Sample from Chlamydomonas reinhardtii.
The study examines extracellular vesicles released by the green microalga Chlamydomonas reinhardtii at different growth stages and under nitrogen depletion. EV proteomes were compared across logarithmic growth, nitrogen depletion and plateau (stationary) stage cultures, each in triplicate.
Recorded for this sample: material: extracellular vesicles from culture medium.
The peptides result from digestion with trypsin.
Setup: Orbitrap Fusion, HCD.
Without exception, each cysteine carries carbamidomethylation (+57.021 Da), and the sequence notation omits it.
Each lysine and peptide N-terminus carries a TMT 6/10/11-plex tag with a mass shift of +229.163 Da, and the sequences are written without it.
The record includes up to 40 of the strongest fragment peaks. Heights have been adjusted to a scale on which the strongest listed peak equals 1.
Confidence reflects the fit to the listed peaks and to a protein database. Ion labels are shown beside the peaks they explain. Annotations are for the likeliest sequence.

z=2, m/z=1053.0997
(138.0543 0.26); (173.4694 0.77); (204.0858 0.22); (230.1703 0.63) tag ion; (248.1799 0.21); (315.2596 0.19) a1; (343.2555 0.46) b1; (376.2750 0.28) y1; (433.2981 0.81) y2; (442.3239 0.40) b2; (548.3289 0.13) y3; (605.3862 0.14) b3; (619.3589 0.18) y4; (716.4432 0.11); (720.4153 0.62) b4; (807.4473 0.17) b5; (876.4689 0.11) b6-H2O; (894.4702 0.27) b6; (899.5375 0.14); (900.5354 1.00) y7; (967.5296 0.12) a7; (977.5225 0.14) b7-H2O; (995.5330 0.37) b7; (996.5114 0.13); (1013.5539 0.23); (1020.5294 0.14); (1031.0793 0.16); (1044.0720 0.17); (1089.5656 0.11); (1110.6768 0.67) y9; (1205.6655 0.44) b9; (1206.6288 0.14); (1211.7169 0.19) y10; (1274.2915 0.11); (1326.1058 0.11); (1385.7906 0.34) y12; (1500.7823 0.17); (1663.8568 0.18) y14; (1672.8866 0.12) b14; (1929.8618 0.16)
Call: LVYDSSTPLPALADGK (confident)
Mods: only the fixed ones; Molecular formula: C90[13C]8H159N19[15N]2O29; Error: +1.3 ppm; Order taken from the database: P8-L9, P10-L12